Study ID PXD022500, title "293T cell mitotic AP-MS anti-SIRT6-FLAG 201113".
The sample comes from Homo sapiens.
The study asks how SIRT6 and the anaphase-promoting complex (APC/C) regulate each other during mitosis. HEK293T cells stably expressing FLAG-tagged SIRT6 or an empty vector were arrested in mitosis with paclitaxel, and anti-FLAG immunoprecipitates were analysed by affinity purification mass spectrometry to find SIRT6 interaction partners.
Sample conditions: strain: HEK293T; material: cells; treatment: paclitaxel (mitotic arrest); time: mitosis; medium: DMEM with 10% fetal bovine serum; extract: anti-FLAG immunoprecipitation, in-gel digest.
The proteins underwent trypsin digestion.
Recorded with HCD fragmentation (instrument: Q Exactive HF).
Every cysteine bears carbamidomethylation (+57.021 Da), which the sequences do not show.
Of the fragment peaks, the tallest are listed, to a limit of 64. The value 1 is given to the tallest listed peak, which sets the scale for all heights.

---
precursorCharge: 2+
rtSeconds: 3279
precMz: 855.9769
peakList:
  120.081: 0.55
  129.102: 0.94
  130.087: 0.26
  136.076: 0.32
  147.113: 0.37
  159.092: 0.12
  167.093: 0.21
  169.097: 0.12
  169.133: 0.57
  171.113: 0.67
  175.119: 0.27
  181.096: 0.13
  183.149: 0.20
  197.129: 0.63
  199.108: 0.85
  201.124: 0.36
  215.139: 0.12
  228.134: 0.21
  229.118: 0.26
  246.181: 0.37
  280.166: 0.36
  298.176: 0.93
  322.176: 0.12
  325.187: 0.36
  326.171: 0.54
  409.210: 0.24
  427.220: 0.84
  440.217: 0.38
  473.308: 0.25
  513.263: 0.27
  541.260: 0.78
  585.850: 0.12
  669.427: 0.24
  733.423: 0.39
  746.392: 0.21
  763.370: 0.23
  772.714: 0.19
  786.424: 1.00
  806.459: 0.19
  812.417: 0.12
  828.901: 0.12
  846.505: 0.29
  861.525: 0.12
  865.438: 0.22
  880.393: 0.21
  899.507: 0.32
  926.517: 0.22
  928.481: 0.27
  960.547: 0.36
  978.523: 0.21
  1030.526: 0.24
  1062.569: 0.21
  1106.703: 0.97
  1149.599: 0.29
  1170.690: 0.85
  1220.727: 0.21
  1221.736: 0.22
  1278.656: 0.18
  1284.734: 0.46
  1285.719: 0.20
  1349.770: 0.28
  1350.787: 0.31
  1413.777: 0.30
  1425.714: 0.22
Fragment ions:
147.113,y1 +K
246.181,y2 +V
473.308,y4 +NI
733.423,y6 +M[+15.9949]L
846.505,y7 +I
960.547,y8 +N
1170.690,y10 +PL
585.850,y10^2
1284.734,y11 +N
1413.777,y12 +E
199.108,b2 +TP
298.176,b3 +V
427.220,b4 +E
541.260,b5 +N
865.438,b8 +PLN
978.523,b9 +I
129.102,y1-H2O
130.087,y1-NH3
669.427,y6-CH4SO
1349.770,y12-CH4SO
181.096,b2-H2O
280.166,b3-H2O
409.210,b4-H2O
171.113,a2
513.263,a5
169.133,int PV-CO
197.129,int PV
201.124,int VE-CO
228.134,int LN
229.118,int VE
325.187,int NPL
326.171,int PVE
ID: TPVENPLNIM[+15.9949]LNIVK
Confidence: high, 99%
Also possible: none found
Chemical formula: C76H131N19O23S
Calculated mass: 1709.9386 Da
Precursor mass error: +0.4 ppm
Matched intensity: 62%
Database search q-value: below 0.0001
Neutral mass: 1709.939 Da
Stretches of unproven order: T1-P2, P6-L7, M10-L11, N12-I13